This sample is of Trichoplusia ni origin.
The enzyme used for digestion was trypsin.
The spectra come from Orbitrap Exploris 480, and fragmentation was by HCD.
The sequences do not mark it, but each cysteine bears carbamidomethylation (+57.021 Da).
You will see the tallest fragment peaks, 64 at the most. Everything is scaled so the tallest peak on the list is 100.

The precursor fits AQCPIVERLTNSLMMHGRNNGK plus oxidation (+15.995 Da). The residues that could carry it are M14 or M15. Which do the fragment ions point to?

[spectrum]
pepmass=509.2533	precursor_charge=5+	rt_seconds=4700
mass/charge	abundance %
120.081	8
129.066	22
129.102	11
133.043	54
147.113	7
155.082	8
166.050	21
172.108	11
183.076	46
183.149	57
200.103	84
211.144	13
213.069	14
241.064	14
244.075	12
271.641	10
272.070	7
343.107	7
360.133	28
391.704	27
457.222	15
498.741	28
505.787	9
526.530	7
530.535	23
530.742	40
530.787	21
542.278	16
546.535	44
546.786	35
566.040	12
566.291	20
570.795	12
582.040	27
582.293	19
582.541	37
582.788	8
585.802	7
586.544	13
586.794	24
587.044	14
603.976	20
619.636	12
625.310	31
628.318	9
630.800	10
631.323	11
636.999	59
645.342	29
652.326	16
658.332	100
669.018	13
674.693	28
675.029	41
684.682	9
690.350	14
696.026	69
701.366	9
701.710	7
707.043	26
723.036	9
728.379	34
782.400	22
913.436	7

A fit to y8++ at 457.222 and y8 at 913.436 is obtained with M14 and not with M15. Site assignment: M14 (AQCPIVERLTNSLM[+15.9949]MHGRNNGK).

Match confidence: probable
What each peak is: y1 147.11, y6 645.34, y7 782.40, y7++ 391.70, y8 913.44, y8++ 457.22, y9++ 530.74, y11++ 630.80, y15+++ 582.29, y16+++ 625.31, y17+++ 658.33, y18+++ 696.03, y19+++ 728.38, b2 200.10, b3 360.13, y1-H2O 129.10, y6-NH3 628.32, y9-CH4SO++ 498.74, b2-NH3 183.08, b3-NH3 343.11, a2 172.11, internal PI-CO 183.15, internal PI 211.14, C(cam) immonium 133.04